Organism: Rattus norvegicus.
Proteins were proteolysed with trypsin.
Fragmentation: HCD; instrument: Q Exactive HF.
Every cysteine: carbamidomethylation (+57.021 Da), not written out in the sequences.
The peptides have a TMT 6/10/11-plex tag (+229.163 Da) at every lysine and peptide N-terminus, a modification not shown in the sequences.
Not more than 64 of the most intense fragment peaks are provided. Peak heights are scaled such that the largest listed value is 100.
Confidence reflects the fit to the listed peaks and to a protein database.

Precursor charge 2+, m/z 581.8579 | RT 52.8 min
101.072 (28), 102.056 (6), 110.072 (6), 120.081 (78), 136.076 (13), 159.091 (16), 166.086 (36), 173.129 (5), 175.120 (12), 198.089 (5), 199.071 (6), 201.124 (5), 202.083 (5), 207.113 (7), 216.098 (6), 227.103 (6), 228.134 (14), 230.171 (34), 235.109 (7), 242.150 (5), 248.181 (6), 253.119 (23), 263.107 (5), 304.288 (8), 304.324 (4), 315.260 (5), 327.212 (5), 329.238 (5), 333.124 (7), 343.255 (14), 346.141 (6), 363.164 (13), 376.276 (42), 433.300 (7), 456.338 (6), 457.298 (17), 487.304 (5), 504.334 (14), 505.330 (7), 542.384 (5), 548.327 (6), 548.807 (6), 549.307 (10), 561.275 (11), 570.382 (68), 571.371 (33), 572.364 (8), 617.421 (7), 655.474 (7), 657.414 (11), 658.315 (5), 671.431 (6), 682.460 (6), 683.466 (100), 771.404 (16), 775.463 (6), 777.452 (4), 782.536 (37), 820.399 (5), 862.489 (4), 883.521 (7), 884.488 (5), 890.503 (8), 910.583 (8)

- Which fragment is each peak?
  imm(Q) 101.072; imm(F) 120.081; y1+ 166.086; int. QS-H2O 198.089; int. QS 216.098; int. VQ 228.134; intact tag 230.171; y2-H2O+ 235.109; int. GAL 242.150; y2+ 253.119; b1+ 329.238; y3-H2O+ 363.164; b3+ 457.298; a4+ 542.384; b4+ 570.382; a5+ 655.474; b5+ 683.466; y7+ 777.452; b6+ 782.536

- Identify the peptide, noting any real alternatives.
  VGALLVQSF (almost certain, 99%)

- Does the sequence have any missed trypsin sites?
  There are none.

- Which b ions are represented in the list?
  b1, b3, b4, b5 and b6.

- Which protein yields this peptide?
  Rho guanine nucleotide exchange factor 17 (Arhgef17, A0A0G2JXT9), residues 1138 to 1146 (shared; other genes: 1).